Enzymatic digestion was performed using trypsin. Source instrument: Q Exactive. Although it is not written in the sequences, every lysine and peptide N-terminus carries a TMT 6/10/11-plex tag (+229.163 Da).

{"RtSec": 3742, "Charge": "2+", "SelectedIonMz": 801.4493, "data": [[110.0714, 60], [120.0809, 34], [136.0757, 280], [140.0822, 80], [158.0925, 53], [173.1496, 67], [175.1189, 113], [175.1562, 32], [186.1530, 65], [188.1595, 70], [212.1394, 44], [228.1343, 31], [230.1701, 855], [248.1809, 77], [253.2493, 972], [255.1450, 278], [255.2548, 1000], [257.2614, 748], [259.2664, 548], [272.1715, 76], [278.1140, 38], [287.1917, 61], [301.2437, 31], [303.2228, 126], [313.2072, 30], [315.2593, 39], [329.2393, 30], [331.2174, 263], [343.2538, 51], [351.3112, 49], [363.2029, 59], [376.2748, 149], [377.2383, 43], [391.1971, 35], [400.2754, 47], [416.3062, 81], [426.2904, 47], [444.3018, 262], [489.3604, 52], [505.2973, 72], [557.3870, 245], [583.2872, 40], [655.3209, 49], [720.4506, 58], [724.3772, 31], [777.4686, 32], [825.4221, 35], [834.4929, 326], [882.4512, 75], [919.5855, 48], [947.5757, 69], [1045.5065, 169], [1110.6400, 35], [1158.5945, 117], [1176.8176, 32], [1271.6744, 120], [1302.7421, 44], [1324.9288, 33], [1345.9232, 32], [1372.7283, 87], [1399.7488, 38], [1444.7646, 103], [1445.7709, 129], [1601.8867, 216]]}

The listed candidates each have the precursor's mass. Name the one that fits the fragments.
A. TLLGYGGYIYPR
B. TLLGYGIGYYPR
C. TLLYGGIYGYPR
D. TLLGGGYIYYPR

C, which is TLLYGGIYGYPR. b and y ions matched: 11 for A, 13 for B, 16 for C and 8 for D.

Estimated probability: 99%
Assigned peaks:
y1: 175.1189
y2: 272.1715
y5: 655.3209
y7: 825.4221
y8: 882.4512
y9: 1045.5065
y10: 1158.5945
y11: 1271.6744
b1: 331.2174
b2: 444.3018
b3: 557.3870
b4: 720.4506
b5: 777.4686
b6: 834.4929
b7: 947.5757
b8: 1110.6400
y1-NH3: 158.0925
y2-NH3: 255.1450
b2-H2O: 426.2904
a1: 303.2228
a2: 416.3062
a7: 919.5855
prec: 1601.8867
int. GGI: 228.1343
int. YGG: 278.1140
int. LYGG: 391.1971
imm(Y): 136.0757
whole tag: 230.1701